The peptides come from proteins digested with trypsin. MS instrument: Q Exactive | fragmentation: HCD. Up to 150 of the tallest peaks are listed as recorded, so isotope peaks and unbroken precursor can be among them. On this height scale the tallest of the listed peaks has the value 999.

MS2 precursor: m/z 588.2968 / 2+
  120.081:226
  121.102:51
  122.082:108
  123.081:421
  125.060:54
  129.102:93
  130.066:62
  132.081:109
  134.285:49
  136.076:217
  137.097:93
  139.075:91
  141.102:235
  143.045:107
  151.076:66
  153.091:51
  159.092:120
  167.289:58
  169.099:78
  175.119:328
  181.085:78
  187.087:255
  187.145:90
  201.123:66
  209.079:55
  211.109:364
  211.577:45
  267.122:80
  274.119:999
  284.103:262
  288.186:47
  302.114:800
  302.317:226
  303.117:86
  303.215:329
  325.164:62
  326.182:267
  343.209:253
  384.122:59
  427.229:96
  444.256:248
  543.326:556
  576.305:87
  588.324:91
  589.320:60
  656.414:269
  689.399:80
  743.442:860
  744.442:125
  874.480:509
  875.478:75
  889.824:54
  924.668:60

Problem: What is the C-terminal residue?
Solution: Arginine [R].

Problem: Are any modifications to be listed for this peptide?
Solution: None.

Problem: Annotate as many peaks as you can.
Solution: 141.102 internal PA-CO, 159.092 Imm-W, 169.099 internal PA, 175.119 y1, 201.123 internal SI, 274.119 a2, 284.103 b2-H2O, 302.114 b2, 303.117 b2 isotope, 326.182 y3-NH3, 343.209 y3, 427.229 y4-NH3, 444.256 y4, 543.326 y5, 656.414 y6, 743.442 y7, 744.442 y7 isotope, 874.480 y8, 875.478 y8 isotope

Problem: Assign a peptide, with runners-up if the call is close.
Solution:
  DWMSIVTPAR, probability 99%

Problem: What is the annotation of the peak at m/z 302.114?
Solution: The identity of the m/z 302.114 peak is b2: the first 2 residues (DW), charge 1+.

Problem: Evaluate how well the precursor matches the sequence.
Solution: Using the theoretical m/z of 588.2975, one obtains an error of -1.2 ppm.

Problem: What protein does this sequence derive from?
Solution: Uromodulin (Umod, Q91X17), residues 377 to 386.